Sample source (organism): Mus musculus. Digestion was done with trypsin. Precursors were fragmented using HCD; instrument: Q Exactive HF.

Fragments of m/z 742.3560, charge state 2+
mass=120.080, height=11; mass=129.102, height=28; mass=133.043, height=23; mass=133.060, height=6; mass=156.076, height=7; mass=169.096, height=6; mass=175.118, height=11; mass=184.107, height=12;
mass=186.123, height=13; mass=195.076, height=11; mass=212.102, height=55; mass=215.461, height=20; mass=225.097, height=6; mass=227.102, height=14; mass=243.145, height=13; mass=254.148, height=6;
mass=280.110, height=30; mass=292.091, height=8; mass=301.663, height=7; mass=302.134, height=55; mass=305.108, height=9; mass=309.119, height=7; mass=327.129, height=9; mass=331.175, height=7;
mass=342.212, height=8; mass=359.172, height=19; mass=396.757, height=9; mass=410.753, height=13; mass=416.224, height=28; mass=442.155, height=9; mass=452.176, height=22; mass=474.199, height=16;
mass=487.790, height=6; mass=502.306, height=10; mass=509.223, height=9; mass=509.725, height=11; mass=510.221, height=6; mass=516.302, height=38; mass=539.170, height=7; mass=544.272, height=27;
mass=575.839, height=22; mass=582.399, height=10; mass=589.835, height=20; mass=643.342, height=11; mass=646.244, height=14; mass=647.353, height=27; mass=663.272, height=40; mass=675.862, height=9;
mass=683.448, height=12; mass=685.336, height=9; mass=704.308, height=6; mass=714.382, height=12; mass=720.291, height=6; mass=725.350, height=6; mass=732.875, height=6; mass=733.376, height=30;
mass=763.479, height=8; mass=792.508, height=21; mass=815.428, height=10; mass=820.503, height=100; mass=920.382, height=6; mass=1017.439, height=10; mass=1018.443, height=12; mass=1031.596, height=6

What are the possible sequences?
NPNDDLTAVGGKPEG (0.99)

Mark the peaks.
ion	m/z
a(2)	184.107
b(2)-17	195.076
b(2)	212.102
internal-GGK	243.145
y(3)	302.134
b(3)-17	309.119
internal-PND	327.129
internal-VGGK	342.212
internal-PNDD	442.155
b(5)-17	539.170
y(6)	544.272
y(7)	643.342
y(14)^2	685.336
y(8)	714.382
y(9)	815.428

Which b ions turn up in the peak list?
b2.

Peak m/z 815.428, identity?
You are looking at y(9) at m/z 815.428, which corresponds to the last 9 residues (TAVGGKPEG), charge 1+.

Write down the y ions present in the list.
y3, y6, y7, y8, y9 and y14.